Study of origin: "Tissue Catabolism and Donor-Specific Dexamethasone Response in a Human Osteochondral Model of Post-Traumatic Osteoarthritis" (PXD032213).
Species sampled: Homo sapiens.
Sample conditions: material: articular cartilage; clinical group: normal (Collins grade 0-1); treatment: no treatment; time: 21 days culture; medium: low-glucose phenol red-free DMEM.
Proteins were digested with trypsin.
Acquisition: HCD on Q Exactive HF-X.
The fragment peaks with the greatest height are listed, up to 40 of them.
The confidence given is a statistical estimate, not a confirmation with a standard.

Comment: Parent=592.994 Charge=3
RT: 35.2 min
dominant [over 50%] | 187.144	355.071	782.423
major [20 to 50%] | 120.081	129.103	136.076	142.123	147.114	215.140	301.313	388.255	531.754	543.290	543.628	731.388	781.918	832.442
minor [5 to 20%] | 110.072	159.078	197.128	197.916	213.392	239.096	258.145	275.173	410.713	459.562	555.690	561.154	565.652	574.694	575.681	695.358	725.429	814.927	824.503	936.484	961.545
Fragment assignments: 147.114 [y1 +K], 275.173 [y2 +Q], 388.255 [y3 +L], 725.429 [y6 +SHI], 824.503 [y7 +V], 961.545 [y8 +H], 731.388 [y13 2+], 781.918 [y14 2+ +T], 832.442 [y15 2+ +T], 215.140 [b2 +IT], 695.358 [b13 2+], 129.103 [y1-H2O], 258.145 [y2-NH3], 197.128 [b2-H2O], 187.144 [a2], 159.078 [internal-TG], 110.072 [immonium H], 782.423 [y14 2+ isotope]
Peptide call: ITTGSENLHVSHILQK - secure
Mods: none
Explained intensity: 50%
Bond coverage: 9 of 15
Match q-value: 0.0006
Observed mass: 1775.960 Da